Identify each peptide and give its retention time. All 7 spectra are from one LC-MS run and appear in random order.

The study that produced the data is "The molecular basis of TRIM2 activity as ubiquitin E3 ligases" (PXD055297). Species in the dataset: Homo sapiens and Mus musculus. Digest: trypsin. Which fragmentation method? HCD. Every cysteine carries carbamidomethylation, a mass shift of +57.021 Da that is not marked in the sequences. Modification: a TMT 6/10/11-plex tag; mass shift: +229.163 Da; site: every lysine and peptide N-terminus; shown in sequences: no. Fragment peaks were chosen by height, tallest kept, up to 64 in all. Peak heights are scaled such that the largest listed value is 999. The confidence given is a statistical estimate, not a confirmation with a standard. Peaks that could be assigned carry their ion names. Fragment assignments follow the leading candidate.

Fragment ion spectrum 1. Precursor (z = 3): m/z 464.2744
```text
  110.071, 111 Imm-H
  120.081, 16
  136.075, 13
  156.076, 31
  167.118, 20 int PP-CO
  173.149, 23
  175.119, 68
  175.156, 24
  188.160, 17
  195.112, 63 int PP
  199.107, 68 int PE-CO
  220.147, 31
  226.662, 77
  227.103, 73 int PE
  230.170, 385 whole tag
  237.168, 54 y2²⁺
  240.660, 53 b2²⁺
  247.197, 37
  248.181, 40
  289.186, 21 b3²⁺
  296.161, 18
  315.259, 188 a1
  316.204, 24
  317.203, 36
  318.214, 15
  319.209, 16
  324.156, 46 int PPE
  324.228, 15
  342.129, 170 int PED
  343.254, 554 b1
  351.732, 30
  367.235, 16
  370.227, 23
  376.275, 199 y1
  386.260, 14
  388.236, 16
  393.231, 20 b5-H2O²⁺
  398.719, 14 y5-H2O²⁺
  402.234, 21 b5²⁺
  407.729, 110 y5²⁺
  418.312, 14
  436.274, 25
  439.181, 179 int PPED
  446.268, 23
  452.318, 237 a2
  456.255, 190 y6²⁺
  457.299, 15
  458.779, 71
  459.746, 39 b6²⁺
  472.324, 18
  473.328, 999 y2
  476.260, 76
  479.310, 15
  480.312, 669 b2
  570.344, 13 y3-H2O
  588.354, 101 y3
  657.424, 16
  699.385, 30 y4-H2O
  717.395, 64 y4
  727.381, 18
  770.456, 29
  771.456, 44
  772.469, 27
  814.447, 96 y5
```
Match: LHPPEDPK - secure
RT: 33.4 min

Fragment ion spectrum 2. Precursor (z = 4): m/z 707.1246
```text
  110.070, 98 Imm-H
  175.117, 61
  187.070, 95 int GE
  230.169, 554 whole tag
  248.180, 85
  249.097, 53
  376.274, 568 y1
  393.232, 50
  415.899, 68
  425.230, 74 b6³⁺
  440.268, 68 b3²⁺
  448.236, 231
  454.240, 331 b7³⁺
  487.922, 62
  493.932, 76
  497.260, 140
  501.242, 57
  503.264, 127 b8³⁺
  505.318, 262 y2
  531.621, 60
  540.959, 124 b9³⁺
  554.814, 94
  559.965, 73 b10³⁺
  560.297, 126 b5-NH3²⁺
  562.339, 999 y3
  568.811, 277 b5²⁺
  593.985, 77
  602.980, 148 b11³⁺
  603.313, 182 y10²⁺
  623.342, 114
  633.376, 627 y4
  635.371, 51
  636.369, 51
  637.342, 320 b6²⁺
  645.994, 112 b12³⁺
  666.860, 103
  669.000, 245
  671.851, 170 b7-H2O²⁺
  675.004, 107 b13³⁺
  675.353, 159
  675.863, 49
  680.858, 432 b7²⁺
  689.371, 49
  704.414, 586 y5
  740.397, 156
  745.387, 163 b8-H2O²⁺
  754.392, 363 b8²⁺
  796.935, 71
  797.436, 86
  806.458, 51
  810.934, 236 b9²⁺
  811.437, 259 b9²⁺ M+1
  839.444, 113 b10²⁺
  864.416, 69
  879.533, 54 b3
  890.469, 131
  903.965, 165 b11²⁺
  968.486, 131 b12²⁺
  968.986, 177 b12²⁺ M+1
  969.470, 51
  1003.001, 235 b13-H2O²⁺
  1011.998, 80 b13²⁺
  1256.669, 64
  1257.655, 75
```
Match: EKYPCHSFIGEESVAAGEK - secure
RT: 49.9 min

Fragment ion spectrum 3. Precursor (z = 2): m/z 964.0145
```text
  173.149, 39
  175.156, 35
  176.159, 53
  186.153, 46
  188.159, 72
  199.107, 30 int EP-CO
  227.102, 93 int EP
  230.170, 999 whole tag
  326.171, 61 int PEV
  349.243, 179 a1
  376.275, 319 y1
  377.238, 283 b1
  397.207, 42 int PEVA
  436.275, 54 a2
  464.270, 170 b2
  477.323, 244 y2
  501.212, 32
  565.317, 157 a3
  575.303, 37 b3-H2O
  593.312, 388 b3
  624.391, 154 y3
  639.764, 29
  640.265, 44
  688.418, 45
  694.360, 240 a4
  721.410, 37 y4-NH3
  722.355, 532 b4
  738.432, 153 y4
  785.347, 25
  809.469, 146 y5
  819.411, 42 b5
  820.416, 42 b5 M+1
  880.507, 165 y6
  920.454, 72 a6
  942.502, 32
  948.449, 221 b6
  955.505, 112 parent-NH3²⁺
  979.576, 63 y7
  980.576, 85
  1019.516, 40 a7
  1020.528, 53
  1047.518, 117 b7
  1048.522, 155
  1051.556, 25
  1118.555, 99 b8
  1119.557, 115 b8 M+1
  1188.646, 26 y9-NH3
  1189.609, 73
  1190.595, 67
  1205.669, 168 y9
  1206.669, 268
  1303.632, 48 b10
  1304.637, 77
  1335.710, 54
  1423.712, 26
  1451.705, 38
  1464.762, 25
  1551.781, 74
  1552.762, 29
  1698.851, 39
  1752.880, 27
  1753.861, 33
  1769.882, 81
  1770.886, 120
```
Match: FSEEPEVAANFTK - secure
RT: 68.1 min

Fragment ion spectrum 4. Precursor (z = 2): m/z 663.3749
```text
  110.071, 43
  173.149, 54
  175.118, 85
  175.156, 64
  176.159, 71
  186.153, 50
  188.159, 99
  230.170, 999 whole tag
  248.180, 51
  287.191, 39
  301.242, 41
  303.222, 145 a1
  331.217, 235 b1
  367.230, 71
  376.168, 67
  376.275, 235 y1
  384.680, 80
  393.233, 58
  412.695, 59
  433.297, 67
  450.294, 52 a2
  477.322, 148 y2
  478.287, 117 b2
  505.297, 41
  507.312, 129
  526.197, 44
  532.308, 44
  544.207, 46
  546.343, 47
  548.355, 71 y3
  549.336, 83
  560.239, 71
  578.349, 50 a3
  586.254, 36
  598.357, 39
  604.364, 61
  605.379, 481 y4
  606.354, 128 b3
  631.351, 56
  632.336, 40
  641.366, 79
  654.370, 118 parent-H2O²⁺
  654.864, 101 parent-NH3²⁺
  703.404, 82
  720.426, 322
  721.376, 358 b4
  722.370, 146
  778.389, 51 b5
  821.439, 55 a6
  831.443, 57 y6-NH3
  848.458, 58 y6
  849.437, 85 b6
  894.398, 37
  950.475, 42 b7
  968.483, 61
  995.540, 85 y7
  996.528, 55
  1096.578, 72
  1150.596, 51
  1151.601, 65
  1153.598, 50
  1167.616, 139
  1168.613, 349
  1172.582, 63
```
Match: TFQDGATK - secure
RT: 31.0 min

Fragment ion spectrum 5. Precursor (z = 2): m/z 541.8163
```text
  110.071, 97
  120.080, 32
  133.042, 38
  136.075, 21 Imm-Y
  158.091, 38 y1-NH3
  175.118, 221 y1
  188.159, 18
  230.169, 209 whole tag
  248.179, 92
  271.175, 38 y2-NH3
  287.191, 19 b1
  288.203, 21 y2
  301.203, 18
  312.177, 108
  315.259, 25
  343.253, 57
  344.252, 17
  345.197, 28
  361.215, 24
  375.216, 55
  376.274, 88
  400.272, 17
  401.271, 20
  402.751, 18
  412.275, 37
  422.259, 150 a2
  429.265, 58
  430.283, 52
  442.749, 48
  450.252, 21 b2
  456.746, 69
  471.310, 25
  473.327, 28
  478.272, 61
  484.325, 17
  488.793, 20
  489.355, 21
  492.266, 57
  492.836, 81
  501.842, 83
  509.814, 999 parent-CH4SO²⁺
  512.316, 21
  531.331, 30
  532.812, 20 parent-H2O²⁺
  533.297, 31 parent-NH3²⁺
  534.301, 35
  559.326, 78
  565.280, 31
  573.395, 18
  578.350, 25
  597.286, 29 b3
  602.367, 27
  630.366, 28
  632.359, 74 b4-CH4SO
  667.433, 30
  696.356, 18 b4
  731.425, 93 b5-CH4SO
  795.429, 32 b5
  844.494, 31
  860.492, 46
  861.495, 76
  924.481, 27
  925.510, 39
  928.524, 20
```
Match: GYM[Oxidation]VVLR - secure
RT: 44.8 min

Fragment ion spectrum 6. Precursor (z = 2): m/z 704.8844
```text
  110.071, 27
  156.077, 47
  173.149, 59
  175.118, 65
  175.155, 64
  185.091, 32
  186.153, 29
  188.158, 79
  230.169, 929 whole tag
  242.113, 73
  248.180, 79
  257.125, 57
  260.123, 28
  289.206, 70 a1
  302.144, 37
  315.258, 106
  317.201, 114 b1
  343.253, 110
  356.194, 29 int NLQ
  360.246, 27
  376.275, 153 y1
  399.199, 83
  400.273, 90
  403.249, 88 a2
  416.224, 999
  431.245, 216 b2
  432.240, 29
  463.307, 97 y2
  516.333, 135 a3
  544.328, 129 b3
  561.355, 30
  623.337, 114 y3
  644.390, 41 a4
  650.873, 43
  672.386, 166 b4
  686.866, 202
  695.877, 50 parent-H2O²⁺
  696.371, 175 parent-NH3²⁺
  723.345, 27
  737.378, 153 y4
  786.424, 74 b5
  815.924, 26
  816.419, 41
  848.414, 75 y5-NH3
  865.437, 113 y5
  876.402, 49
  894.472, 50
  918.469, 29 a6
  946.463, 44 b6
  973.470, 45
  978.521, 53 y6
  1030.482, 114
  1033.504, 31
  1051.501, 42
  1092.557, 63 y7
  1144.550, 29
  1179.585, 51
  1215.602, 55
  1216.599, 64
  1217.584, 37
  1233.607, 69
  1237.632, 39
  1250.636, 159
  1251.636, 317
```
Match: SNLQNCSK - secure
RT: 21.6 min

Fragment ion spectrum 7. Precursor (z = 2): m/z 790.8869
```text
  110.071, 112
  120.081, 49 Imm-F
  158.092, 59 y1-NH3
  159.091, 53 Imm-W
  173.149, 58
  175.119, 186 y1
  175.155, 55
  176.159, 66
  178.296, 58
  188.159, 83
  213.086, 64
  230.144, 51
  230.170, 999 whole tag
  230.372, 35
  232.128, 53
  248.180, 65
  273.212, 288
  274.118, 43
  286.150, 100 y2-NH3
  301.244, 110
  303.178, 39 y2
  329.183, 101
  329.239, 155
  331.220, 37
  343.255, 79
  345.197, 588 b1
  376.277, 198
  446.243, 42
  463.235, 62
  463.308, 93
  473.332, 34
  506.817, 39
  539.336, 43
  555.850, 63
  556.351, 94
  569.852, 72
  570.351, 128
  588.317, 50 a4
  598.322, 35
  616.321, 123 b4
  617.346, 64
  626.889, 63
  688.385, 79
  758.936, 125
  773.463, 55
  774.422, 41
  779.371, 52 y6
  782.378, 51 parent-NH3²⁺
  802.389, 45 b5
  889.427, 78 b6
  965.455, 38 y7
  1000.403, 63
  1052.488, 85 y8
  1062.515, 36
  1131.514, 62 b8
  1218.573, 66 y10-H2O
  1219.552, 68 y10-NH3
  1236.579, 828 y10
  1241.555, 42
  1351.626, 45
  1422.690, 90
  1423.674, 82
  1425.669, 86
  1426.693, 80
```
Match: DPSSWSNQFQR - secure
RT: 47.7 min